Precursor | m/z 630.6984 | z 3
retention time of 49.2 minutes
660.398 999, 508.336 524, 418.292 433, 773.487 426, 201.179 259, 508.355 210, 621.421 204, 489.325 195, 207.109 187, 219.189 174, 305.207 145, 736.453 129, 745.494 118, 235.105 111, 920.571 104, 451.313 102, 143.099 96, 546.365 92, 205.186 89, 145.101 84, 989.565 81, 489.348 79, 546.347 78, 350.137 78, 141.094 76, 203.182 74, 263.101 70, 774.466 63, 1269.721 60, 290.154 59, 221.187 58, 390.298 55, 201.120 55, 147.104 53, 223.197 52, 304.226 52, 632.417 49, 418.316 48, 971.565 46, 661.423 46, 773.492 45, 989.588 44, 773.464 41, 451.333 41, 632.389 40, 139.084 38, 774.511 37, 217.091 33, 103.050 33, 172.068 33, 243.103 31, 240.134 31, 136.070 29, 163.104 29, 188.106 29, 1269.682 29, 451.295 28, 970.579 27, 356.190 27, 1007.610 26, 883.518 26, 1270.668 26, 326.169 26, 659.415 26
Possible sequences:
1. [iTRAQ8plex]-LAGNLFSFDIGK[iTRAQ8plex] 99%
Molecular formula: C74[13C]14H140N20[15N]2O23
Precursor error: -7.3 ppm
Intensity explained: 52%
Bonds covered: 10 of 11
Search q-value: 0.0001
Protein match: Leucine-rich repeat-containing N-terminal plant-type domain-containing protein (Ahy_A03g010485, A0A445DMD2)
Residues: 254-265
Organism: Arachis hypogaea
Order not shown by the fragments: F6-S7
Assigned peaks:
| m/z | ion |
|---|---|
| 451.313 | y1+ |
| 508.336 | y2+ |
| 621.421 | y3+ |
| 736.453 | y4+ |
| 883.518 | y5+ |
| 418.292 | b1+ |
| 489.325 | b2+ |
| 546.347 | b3+ |
| 660.398 | b4+ |
| 773.487 | b5+ |
| 1269.682 | b9+ |
| 989.565 | b7-H2O+ |
| 390.298 | a1+ |
| 235.105 | FS internal |
| 263.101 | FD internal |
| 356.190 | AGNL internal |

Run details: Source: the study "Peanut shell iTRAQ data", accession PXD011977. The sample was obtained from Arachis hypogaea. The sample: run type: fraction series; material: shell; extract: high-pH reversed-phase peptide fraction; itraq channels: mixed treatment conditions. Protease used: trypsin. Instrument of acquisition: TripleTOF 5600.